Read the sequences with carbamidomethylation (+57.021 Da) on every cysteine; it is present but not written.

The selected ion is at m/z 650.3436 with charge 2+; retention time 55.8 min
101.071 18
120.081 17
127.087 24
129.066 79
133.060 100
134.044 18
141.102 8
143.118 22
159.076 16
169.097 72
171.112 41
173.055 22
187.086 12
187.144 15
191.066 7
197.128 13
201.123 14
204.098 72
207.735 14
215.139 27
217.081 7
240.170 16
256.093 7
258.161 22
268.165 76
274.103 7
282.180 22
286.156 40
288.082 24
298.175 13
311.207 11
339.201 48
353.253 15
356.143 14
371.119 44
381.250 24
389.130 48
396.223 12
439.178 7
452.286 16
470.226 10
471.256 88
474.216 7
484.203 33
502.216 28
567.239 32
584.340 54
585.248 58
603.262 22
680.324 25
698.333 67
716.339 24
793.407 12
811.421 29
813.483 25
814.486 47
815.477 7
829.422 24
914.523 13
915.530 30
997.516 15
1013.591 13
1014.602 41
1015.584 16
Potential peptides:
1. DGDTLTILPAVAGG	99%
Modified residues: none
Theoretical neutral mass: 1298.6718 Da
Cleavages seen: 10 of 13
Protein match: ThiS/MoaD family protein (RAM_39625, A0A9R0P4U8)
Position in protein: 77-90
Taxon: Amycolatopsis mediterranei
Observed mass: 1298.673 Da
Order not fixed by the main ion series: D1-G2, P9-A10
Peaks accounted for: [(101.071, "int(AG-CO)"), (129.066, "int(AG)"), (133.060, "y2"), (141.102, "int(PA-CO)"), (143.118, "int(AV-CO)"), (169.097, "int(PA)"), (171.112, "int(AV)"), (173.055, "b2"), (187.144, "int(TL-CO)"), (197.128, "int(TL-H2O)"), (204.098, "y3"), (215.139, "int(TL)"), (217.081, "int(DT)"), (256.093, "int(GDT-H2O)"), (268.165, "int(PAV)"), (274.103, "int(GDT)"), (282.180, "int(LPA)"), (288.082, "b3"), (339.201, "int(PAVA)"), (371.119, "b4-H2O"), (381.250, "int(LPAV)"), (389.130, "b4"), (396.223, "int(PAVAG)"), (471.256, "y6"), (474.216, "a5"), (484.203, "b5-H2O"), (502.216, "b5"), (584.340, "y7"), (585.248, "b6-H2O"), (603.262, "b6"), (698.333, "b7-H2O"), (716.339, "b7"), (811.421, "b8-H2O"), (829.422, "b8"), (997.516, "b10")]

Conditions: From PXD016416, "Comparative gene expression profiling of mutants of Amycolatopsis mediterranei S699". Source organism: Amycolatopsis mediterranei S699. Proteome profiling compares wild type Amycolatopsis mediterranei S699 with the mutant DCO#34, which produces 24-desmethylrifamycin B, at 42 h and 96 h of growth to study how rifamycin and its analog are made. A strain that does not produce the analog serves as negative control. Sample conditions: material: cells. Proteins were cut into peptides with trypsin. Acquired on Q Exactive.